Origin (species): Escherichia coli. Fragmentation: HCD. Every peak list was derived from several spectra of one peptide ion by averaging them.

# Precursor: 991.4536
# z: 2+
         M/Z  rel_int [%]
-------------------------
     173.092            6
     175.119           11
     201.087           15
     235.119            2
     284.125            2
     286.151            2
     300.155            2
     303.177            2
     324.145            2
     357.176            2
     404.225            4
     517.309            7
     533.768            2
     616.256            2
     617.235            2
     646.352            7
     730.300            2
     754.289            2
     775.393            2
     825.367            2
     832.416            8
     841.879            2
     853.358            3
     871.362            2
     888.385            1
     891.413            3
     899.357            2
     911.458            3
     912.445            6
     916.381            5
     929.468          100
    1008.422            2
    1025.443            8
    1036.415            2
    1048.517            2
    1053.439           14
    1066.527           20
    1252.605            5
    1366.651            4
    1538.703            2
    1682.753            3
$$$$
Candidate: AEVGSGDNWHPGEELTQR
Match confidence: 99%
PTMs: none; Molecular formula: C83H124N26O31; Monoisotopic mass: 1980.8926 Da; Cleavages seen: 15 of 17; Protein match: Periplasmic protein CpxP (cpxP, P0AE85); Position in protein: 22-39; Residues whose order the peaks leave open: A1-E2, G6-D7
Fragment assignments: 173.09: a_2; 175.12: y_1; 201.09: b_2; 235.12: internal HP; 284.13: internal PGE; 286.15: y_2-17; 300.16: b_3; 303.18: y_2; 324.15: internal WH; 357.18: b_4; 404.23: y_3; 517.31: y_4; 533.77: y_9^2; 616.26: b_7; 646.35: y_5; 730.30: b_8; 775.39: y_6; 832.42: y_7; 841.88: y_15^2; 888.39: a_9; 891.41: y_16^2; 899.36: b_9-17; 911.46: y_8-18; 912.45: y_8-17; 916.38: b_9; 929.47: y_8; 1025.44: a_10; 1036.42: b_10-17; 1048.52: y_9-18; 1053.44: b_10; 1066.53: y_9; 1252.61: y_10; 1366.65: y_11; 1538.70: y_13; 1682.75: y_15